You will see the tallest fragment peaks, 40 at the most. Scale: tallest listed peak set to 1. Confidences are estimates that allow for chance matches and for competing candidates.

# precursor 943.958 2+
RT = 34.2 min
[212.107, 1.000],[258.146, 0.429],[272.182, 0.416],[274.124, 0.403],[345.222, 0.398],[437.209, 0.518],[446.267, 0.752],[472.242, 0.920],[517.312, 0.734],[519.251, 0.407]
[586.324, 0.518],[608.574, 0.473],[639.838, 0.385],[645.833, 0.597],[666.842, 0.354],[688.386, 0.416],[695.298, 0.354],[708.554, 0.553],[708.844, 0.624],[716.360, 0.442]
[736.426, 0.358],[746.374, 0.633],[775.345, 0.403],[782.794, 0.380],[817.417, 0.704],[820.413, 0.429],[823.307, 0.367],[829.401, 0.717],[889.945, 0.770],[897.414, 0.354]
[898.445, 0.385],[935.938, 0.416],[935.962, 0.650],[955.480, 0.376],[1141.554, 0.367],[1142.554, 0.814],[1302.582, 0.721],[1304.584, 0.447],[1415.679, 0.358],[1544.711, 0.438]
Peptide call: [Carbamidomethyl]-ATIELC[Carbamidomethyl]STHANDASALR
ID confidence: 0.70
Neutral mass: 1885.901 Da
Assignments:
212.107 b2-H2O+
274.124 int(LC[Carbamidomethyl])
446.267 y4+
472.242 b4+
517.312 y5+
519.251 y10-H2O++
746.374 y7+
817.417 y8+
829.401 y15++
1142.554 y11+
1302.582 y12+
1415.679 y13+
1544.711 y14+

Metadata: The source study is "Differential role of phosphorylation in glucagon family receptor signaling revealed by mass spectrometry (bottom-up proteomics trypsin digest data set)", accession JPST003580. The sample analysed here came from Homo sapiens. Sample conditions: strain: FreeStyle 293-F; material: cells; treatment: vehicle (DMSO); time: 10 min. The digesting enzyme was trypsin.